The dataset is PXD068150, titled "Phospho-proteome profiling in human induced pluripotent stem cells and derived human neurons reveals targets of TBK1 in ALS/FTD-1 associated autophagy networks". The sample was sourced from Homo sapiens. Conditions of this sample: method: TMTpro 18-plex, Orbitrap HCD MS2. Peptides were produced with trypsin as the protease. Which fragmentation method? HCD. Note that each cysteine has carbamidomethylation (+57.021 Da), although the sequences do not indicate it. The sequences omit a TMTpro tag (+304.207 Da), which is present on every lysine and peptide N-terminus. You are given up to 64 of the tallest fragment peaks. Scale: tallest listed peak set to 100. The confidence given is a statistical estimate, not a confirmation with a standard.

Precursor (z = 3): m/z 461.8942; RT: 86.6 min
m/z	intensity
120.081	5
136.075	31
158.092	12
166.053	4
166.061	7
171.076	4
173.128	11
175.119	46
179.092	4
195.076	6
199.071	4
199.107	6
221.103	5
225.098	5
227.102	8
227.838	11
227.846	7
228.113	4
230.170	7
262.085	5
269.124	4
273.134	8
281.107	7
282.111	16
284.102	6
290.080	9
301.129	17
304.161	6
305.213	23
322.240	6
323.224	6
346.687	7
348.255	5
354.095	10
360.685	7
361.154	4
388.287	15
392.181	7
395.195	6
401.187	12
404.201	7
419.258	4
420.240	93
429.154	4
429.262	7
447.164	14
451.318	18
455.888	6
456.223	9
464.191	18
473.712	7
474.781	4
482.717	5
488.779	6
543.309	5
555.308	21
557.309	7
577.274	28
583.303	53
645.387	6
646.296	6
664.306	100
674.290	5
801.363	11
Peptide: DYHSLCER (prob. 99%)
PTMs: only the fixed ones
Monoisotopic mass: 1382.6573 Da
Precursor mass error: +2.5 ppm
From protein: G protein-coupled receptor kinase 6 (GRK6, P43250)
Precursor neutral mass: 1382.661 Da
Peak assignments: 136.075 -> immonium Y, 158.092 -> y1-NH3, 175.119 -> y1, 225.098 -> internal-HS, 262.085 -> internal-CE-CO, 273.134 -> internal-YH-CO, 290.080 -> internal-CE, 301.129 -> internal-YH, 304.161 -> y2, 305.213 -> whole tag, 360.685 -> b3²⁺, 361.154 -> internal-SLC, 392.181 -> y6-H2O²⁺, 395.195 -> b4-H2O²⁺, 401.187 -> y6²⁺, 404.201 -> b4²⁺, 420.240 -> b1, 447.164 -> y3-NH3, 455.888 -> p-H2O³⁺, 456.223 -> p-H2O³⁺ 13C, 464.191 -> y3, 473.712 -> y7-H2O²⁺, 482.717 -> y7²⁺, 555.308 -> a2, 577.274 -> y4, 583.303 -> b2, 646.296 -> y5-H2O, 664.306 -> y5, 801.363 -> y6